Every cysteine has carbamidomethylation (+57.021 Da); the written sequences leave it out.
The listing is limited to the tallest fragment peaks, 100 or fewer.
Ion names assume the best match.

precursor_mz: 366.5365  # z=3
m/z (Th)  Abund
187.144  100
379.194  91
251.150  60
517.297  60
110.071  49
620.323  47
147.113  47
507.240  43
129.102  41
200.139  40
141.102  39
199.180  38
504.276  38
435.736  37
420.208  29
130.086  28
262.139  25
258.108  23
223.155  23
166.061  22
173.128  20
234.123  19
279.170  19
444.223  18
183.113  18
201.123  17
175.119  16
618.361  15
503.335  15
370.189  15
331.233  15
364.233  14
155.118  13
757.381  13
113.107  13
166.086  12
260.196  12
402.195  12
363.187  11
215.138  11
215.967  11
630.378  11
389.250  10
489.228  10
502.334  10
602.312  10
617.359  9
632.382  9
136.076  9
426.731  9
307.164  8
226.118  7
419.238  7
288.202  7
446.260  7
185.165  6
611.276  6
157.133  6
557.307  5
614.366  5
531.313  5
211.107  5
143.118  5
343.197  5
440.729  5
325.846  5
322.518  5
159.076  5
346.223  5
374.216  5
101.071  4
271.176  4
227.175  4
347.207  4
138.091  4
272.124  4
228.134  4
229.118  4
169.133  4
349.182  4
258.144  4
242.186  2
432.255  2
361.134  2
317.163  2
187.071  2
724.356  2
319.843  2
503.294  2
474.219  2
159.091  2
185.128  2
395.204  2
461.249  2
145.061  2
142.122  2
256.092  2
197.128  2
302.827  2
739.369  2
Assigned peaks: y1 +K 147.11, y2 +D 262.14, y3 +T 363.19, y4 +G 420.21, y5 +S 507.24, y6 +L 620.32, y7 +H 757.38, y7 2+ 379.19, y8 2+ +I 435.74, b2 +NL 228.13, y1-H2O 129.10, y1-NH3 130.09, y4-H2O 402.20, y5-H2O 489.23, y6-H2O 602.31, y7-H2O 739.37, y7-H2O 2+ 370.19, y8-H2O 2+ 426.73, b2-NH3 211.11, b4-NH3 461.25, a2 200.14, int(LSG) 258.14, int(SGTD) 361.13, int(LIH) 364.23, int(HLSG) 395.20, Imm-H 110.07
Candidate peptides:
1) NLIHLSGTDK (99%)
Monoisotopic mass: 1096.5877 Da; Stretches of unproven order: N1-L2

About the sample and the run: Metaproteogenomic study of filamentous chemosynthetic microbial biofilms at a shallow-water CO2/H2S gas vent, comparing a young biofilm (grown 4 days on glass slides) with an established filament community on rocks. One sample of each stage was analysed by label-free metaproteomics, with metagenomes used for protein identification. The sample: organism: microbial mat metagenome (Epsilon- and Gammaproteobacteria); material: filamentous microbial biofilm; setting: shallow-water marine gas vent, about 3 m depth; extract: total protein, Laemmli buffer and urea, in-gel trypsin digest; method: label-free nanoLC-MS/MS, C18, Q Exactive HF, data-dependent acquisition. The protein sample was treated with trypsin for digestion.